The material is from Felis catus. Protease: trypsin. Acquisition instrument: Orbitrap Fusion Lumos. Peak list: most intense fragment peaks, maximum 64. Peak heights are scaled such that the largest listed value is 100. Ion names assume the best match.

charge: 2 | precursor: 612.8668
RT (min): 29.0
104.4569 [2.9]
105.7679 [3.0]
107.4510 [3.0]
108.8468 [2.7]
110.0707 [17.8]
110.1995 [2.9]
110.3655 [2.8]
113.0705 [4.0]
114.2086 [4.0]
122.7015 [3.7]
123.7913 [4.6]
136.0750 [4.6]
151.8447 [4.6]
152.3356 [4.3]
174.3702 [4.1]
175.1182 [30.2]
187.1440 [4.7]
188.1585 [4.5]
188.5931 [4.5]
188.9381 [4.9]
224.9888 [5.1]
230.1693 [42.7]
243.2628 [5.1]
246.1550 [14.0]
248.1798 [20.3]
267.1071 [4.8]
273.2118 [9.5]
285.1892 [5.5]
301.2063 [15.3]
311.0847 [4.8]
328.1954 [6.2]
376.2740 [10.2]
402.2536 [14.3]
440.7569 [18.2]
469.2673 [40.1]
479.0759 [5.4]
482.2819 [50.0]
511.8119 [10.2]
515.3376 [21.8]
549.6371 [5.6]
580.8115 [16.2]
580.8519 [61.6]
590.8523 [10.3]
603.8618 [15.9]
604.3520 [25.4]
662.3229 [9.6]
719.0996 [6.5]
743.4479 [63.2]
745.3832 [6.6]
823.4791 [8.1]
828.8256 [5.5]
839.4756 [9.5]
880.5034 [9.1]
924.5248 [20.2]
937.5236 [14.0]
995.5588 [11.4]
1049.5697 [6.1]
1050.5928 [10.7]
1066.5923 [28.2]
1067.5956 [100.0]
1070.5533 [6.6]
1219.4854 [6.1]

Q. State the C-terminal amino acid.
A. Residue: arginine (R).

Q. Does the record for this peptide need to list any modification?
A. Yes, as follows: a TMT 6/10/11-plex tag on the N-terminus.

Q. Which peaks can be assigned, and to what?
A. 175.12 -> y1 +R, 482.28 -> y4 +HGI, 823.48 -> y7 +LVE, 924.52 -> y8 +T, 301.21 -> b1 +(tmt)-A, 402.25 -> b2 +T, 515.34 -> b3 +L, 743.45 -> b5 +VE, 880.50 -> b6 +H, 440.76 -> b6^2, 937.52 -> b7 +G, 469.27 -> b7^2, 328.20 -> y3-NH3, 273.21 -> a1, 603.86 -> precursor-H2O^2, 604.35 -> precursor-NH3^2, 267.11 -> int EH, 110.07 -> immonium H, 230.17 -> tag ion

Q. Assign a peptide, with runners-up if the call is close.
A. (tmt)-ATLVEHGIR (0.99)

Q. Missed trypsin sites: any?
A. No missed cleavages.

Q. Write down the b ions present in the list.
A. b1, b2, b3, b5, b6 and b7.

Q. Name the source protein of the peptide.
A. Acetyl-CoA carboxylase 1 (ACACA, A0ABI8ACI9), residues 1356 to 1364.

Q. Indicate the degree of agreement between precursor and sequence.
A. The error is +0.1 ppm, given a calculated m/z of 612.8667.